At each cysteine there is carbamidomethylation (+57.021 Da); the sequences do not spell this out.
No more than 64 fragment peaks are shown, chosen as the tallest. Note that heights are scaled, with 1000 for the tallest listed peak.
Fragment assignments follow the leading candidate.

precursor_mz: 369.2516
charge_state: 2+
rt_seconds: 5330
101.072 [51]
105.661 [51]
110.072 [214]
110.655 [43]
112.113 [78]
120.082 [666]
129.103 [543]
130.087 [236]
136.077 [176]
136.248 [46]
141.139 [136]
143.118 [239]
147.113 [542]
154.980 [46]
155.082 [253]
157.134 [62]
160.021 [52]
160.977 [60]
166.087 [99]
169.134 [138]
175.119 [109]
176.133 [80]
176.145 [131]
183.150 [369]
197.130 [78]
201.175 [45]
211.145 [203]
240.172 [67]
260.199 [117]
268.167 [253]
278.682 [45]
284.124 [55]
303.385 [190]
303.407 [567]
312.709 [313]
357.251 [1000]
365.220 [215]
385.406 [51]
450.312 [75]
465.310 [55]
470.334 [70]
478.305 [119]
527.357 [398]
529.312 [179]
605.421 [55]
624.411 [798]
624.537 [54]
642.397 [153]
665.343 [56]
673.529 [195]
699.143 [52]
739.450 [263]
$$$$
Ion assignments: 147.113 = y1 +K, 260.199 = y2 +L, 357.251 = y3 +P, 470.334 = y4 +I, 527.357 = y5 +G, 624.411 = y6 +P, 312.709 = y6 2+, 211.145 = b2 +IP, 268.167 = b3 +G, 478.305 = b5 +IP, 129.103 = y1-H2O, 130.087 = y1-NH3, 183.150 = a2, 240.172 = a3, 450.312 = a5, 155.082 = internal PG, 365.220 = internal PGIP
Plausible peptides:
1. IPGIPLK - 99%
PTMs: none
Calculated mass: 736.4847 Da
Error: +5.3 ppm
Matched intensity: 55%
Backbone bonds with an ion: 6 of 6
Protein: polyribonucleotide nucleotidyltransferase (PNPase, Q5U1D1)
Protein positions: 562-568
Protein's organism: Drosophila melanogaster
Residues the ladder does not order: none

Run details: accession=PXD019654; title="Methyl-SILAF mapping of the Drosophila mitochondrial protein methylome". The biological material was derived from Drosophila melanogaster. enzyme=trypsin. Fragmentation mode: HCD.